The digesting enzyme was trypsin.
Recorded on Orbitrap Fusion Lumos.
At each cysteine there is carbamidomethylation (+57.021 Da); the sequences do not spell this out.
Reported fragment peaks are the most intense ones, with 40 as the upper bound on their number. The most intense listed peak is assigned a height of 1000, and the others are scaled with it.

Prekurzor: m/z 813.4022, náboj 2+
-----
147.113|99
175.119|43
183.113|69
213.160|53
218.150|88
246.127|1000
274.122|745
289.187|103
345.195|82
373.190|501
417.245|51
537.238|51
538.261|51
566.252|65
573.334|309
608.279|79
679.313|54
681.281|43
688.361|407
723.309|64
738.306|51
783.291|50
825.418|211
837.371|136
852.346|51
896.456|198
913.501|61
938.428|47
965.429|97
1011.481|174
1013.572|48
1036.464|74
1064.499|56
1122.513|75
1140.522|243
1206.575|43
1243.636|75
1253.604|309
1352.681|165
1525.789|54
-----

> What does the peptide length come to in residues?
15 residues in total.

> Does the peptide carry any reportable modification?
Yes. Mods: deamidation on N9.

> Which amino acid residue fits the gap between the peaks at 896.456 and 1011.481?
They sit 115.025 apart, and that matches aspartate (D) (residue mass 115.027).

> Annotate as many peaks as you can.
147.11  y1
213.16  internal LV
218.15  y2
246.13  a2
274.12  b2
289.19  y3
345.20  a3
373.19  b3
417.25  y4
573.33  y6
688.36  y7
825.42  y8
896.46  y9
938.43  b8
1011.48  y10
1122.51  y11-H2O
1140.52  y11
1253.60  y12
1352.68  y13

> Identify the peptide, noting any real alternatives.
#1 CLVLEDAHN(deam)GVQAAK, probability 99%

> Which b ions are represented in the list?
b2, b3 and b8.